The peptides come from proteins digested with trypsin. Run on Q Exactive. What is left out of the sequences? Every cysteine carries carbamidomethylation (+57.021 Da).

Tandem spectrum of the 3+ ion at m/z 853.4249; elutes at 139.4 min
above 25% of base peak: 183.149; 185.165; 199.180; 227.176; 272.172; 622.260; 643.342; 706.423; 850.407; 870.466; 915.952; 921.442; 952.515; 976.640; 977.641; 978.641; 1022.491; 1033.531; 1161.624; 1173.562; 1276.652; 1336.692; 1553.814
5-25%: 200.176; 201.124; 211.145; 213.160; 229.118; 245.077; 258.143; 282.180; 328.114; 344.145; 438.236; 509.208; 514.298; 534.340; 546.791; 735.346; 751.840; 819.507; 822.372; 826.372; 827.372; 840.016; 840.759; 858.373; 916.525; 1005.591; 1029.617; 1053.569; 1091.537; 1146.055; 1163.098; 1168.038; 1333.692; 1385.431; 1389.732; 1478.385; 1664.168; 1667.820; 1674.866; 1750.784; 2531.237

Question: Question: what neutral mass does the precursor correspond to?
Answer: 2557.253 Da, where the mass equals 3 times (m/z − 1.00728).

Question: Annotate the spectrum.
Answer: 185.165: a2, 213.160: b2, 272.172: y2, 514.298: y4, 643.342: y5, 870.466: y7, 915.952: y14++, 1033.531: y8, 1161.624: y9, 1173.562: y19++, 1276.652: y10, 1389.732: y11, 1667.820: y13

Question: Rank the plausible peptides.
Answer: VLGTEDLYDYIDKYNIELEPR (99%)

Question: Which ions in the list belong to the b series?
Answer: b2.

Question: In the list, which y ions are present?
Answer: y2, y4, y5, y7, y8, y9, y10, y11, y13, y14 and y19.